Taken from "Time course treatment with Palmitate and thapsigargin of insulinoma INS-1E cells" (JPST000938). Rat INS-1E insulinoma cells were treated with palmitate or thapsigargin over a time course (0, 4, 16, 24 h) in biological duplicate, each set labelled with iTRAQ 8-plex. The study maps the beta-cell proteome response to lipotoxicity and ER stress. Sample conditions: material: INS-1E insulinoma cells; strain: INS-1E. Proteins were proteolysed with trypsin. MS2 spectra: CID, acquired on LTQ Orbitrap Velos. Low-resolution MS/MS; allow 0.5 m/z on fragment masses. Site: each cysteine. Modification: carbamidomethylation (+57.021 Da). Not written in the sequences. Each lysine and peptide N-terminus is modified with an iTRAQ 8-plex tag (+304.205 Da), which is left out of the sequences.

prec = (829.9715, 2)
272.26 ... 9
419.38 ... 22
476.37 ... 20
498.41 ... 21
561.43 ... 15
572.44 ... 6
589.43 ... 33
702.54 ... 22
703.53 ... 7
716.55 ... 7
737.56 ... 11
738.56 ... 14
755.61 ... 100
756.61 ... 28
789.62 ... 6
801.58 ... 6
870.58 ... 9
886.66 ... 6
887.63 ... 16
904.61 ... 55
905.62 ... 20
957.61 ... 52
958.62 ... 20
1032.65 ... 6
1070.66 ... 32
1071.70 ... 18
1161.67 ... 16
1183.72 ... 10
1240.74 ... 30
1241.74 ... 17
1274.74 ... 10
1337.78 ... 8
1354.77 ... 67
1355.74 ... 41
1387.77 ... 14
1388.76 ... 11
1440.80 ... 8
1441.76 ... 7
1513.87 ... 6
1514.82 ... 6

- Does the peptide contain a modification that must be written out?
  None to report.

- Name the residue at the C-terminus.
  The residue is arginine (R).

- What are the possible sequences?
    NGLISDQELLPR [very high]

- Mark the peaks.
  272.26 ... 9 [y2]
419.38 ... 22 [b1]
476.37 ... 20 [b2]
498.41 ... 21 [y4]
561.43 ... 15 [a3]
572.44 ... 6 [b3-NH3]
589.43 ... 33 [b3]
702.54 ... 22 [b4]
703.53 ... 7 [b4 13C]
716.55 ... 7 [?]
737.56 ... 11 [y6-H2O]
738.56 ... 14 [y6-NH3]
755.61 ... 100 [y6]
756.61 ... 28 [y6 13C]
789.62 ... 6 [b5]
801.58 ... 6 [?]
870.58 ... 9 [y7]
886.66 ... 6 [b6-H2O]
887.63 ... 16 [b6-NH3]
904.61 ... 55 [b6]
905.62 ... 20 [b6 13C]
957.61 ... 52 [y8]
958.62 ... 20 [y8 13C]
1032.65 ... 6 [b7]
1070.66 ... 32 [y9]
1071.70 ... 18 [y9 13C]
1161.67 ... 16 [b8]
1183.72 ... 10 [y10]
1240.74 ... 30 [y11]
1241.74 ... 17 [y11 13C]
1274.74 ... 10 [b9]
1337.78 ... 8 [?]
1354.77 ... 67 [?]
1355.74 ... 41 [?]
1387.77 ... 14 [b10]
1388.76 ... 11 [b10 13C]
1440.80 ... 8 [?]
1441.76 ... 7 [?]
1513.87 ... 6 [?]
1514.82 ... 6 [?]